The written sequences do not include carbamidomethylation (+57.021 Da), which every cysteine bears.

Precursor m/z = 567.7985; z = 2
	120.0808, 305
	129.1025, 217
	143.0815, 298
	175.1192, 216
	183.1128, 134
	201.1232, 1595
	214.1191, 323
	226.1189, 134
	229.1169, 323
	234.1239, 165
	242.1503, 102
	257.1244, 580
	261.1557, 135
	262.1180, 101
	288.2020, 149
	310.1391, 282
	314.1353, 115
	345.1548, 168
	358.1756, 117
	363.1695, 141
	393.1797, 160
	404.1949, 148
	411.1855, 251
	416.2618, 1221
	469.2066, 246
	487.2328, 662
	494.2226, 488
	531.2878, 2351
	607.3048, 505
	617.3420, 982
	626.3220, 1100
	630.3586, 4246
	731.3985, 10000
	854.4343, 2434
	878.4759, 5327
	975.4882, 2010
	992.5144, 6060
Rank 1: [+43.0058]-VNFTVDQIR
Reliability: strong
Next best: none found
Molecular formula: C49H79N15O16 | Theoretical neutral mass: 1133.5829 Da | Precursor error: -0.4 ppm | Intensity explained: 82% | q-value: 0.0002 | From protein: Elongation factor 2 (EEF2, P13639) | Location: 2-10 | Species: Homo sapiens | Observed mass: 1133.582 Da | Order taken from the database: none
Peaks accounted for: imm F at 120.0808; b1 at 143.0815; y1 at 175.1192; internal TV-H2O at 183.1128; internal TV at 201.1232; internal NF-CO at 234.1239; internal QI at 242.1503; b2 at 257.1244; internal NF at 262.1180; y2 at 288.2020; internal NFT-H2O at 345.1548; internal NFT at 363.1695; b3 at 404.1949; y3 at 416.2618; b4-H2O at 487.2328; y4 at 531.2878; y5 at 630.3586; y6 at 731.3985; y7 at 878.4759; y8-NH3 at 975.4882; y8 at 992.5144

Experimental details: Sample: Homo sapiens. Experimental condition: clinical group: ovarian cancer metastasis; extract: ECM enrichment, urea solubilization, trypsin digest. Protease for the digest: trypsin. Acquired on Q Exactive.